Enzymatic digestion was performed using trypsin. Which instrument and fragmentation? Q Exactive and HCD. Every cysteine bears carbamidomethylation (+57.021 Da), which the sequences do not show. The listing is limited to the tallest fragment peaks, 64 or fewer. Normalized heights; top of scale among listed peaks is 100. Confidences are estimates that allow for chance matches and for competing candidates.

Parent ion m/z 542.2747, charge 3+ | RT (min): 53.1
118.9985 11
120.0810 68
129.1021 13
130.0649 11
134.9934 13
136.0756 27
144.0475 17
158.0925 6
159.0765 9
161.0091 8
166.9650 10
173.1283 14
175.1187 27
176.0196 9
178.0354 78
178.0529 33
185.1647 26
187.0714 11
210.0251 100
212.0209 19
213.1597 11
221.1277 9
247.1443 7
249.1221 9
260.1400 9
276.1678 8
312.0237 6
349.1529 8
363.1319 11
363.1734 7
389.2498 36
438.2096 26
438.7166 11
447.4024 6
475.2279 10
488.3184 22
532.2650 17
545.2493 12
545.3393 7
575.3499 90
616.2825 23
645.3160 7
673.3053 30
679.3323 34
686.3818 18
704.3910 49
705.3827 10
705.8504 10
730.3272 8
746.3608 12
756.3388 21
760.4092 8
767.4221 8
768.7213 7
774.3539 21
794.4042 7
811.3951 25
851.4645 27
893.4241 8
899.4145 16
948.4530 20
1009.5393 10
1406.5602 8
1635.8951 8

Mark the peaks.
175.1187: y1
276.1678: y2
389.2498: y3
488.3184: y4
575.3499: y5
704.3910: y6
851.4645: y7
1009.5393: y9
545.2493: b4
616.2825: b5
673.3053: b6
774.3539: b7
158.0925: y1-NH3
686.3818: y6-H2O
756.3388: b7-H2O
746.3608: a7
120.0810: immonium F

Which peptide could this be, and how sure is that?
- RDSWAGTFESVITR, near certain, 99%

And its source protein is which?
Non-specific phospholipase C4 (NPC4, Q9SRQ7), residues 387 to 400; the same sequence is also encoded elsewhere (other genes: 4).